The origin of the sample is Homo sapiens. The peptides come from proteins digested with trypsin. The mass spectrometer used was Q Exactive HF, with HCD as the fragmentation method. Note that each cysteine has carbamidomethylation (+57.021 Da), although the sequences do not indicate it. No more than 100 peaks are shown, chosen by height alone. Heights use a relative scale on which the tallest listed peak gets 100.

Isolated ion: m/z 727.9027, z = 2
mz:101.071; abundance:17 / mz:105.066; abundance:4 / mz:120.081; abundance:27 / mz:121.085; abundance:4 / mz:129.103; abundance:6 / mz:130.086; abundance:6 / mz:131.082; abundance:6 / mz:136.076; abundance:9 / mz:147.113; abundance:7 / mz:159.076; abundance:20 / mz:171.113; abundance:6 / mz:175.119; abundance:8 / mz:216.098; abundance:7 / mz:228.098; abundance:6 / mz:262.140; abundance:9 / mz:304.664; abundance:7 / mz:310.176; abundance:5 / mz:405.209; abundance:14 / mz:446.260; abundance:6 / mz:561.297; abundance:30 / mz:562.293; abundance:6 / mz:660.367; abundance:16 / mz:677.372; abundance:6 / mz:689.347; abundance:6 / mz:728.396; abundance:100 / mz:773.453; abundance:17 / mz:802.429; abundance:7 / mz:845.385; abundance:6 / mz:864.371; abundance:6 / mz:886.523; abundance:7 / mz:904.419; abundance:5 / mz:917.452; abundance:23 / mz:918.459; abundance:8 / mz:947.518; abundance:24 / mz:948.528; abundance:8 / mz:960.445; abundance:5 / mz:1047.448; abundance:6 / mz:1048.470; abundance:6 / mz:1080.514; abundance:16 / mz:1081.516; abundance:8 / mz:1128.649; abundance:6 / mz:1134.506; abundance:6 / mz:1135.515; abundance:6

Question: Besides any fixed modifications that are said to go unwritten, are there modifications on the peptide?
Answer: No, none.

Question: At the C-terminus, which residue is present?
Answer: K (lysine).

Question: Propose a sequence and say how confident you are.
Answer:
* TPQGNALLVGVGGSGK - 99%

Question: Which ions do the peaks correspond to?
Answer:
y1: 147.113
y5: 405.209
y7: 561.297
y8: 660.367
y9: 773.453
y10: 886.523
y13: 1128.649
y15^2: 677.372
y1-H2O: 129.103
y1-NH3: 130.086
a2: 171.113
immonium Q: 101.071

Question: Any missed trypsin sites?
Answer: No site was missed.

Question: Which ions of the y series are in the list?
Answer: y1, y5, y7, y8, y9, y10, y13 and y15.

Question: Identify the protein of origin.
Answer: Dynein axonemal heavy chain 5 (DNAH5, Q8TE73), residues 2947 to 2962.

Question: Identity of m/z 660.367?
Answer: m/z 660.367 is identified as y8, representing the last 8 residues (VGVGGSGK), charge 1+.